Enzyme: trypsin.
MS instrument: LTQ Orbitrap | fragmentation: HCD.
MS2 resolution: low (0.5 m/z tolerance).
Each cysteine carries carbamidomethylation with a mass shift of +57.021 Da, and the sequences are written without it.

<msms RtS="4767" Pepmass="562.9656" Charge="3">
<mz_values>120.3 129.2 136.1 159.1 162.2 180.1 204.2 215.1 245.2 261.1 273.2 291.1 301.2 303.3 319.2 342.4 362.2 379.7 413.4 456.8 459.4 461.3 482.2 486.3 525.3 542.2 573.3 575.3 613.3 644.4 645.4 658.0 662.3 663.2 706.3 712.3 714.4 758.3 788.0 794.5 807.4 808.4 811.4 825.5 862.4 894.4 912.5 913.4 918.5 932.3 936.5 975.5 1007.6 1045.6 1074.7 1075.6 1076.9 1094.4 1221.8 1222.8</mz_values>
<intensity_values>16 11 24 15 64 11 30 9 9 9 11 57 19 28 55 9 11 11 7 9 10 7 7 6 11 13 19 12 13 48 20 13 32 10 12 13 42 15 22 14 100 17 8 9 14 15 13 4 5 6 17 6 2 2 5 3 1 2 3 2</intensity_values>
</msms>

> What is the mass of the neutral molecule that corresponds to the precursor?
1685.875 Da, the result of (m/z minus 1.00728) times 3.

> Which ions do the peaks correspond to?
120.3 [immonium F] | 129.2 [y1-18] | 215.1 [b2] | 301.2 [a4] | 362.2 [y4] | 413.4 [b8^2] | 456.8 [b9^2] | 461.3 [y5] | 575.3 [y6] | 613.3 [b6] | 644.4 [y7-18] | 645.4 [y7-18 M+1] | 662.3 [y7] | 712.3 [b7] | 758.3 [y8-17] | 794.5 [y16^2] | 807.4 [b8-18] | 808.4 [b8-18 M+1] | 825.5 [b8] | 862.4 [y9] | 894.4 [b9-18] | 912.5 [b9] | 913.4 [b9 M+1] | 975.5 [y10] | 1074.7 [y11] | 1075.6 [y11 M+1] | 1221.8 [y12] | 1222.8 [y12 M+1]

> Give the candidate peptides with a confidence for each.
- VDGGHFVLSLSNVGGTK (99%)

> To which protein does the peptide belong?
Titin isoform X1 (ttn.2, A0AC58GHF7), residues 23472 to 23488.

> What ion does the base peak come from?
The ion b8-18 gives the peak at m/z 807.4; it corresponds to the first 8 residues (VDGGHFVL), charge 1+ after loss of water.

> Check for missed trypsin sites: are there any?
None were missed.

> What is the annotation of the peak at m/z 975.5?
The ion observed at m/z 975.5 is y10. It represents the last 10 residues (LSLSNVGGTK), charge 1+.